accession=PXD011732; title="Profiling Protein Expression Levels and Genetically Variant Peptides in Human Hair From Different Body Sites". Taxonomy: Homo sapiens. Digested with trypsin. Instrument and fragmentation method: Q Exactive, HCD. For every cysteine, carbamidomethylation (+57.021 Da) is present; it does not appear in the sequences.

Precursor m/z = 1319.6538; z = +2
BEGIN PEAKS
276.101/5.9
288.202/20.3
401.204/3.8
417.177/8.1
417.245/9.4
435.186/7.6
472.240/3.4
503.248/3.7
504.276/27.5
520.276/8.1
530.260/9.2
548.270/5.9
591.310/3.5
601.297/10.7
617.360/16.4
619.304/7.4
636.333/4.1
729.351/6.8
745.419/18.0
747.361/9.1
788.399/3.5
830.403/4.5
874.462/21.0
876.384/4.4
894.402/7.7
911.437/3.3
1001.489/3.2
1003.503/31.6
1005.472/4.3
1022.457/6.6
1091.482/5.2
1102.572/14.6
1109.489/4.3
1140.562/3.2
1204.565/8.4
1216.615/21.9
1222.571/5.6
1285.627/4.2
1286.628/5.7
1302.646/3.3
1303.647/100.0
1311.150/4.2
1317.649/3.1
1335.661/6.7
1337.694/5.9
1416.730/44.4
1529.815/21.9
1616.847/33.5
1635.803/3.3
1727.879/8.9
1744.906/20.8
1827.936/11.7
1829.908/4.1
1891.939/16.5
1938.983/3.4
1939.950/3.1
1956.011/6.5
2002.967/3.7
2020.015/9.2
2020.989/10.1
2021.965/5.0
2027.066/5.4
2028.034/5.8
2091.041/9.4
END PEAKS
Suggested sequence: FGTELAQM(+15.99)QSLISNVEEQLSEIR
Match confidence: confident
Could also be: none
Chemical formula: C112H184N30O41S
Precursor error: -1.0 ppm
Bonds covered: 18 of 22
Taxon: Homo sapiens
Identified fragments: 288.20 y2; 417.25 y3; 504.28 y4; 617.36 y5; 745.42 y6; 874.46 y7; 1003.50 y8; 1102.57 y9; 1216.62 y10; 1303.65 y11; 1416.73 y12; 1529.82 y13; 1616.85 y14; 1744.91 y15; 1891.94 y16; 2020.02 y17; 2091.04 y18; 435.19 b4; 548.27 b5; 619.30 b6; 747.36 b7; 894.40 b8; 1022.46 b9; 1109.49 b10; 1222.57 b11; 1335.66 b12; 1635.80 b15; 1285.63 y11-H2O; 1286.63 y11-NH3; 1727.88 y15-NH3; 1827.94 y16-CH4SO; 1956.01 y17-CH4SO; 2002.97 y17-NH3; 1001.49 y17-H2O++; 417.18 b4-H2O; 530.26 b5-H2O; 601.30 b6-H2O; 729.35 b7-H2O; 830.40 b8-CH4SO; 876.38 b8-H2O; 1091.48 b10-H2O; 1204.57 b11-H2O; 1317.65 b12-H2O; 520.28 a5; 591.31 a6; 1311.15 prec-NH3++; 276.10 int. QM(+15.99); 401.20 int. GTEL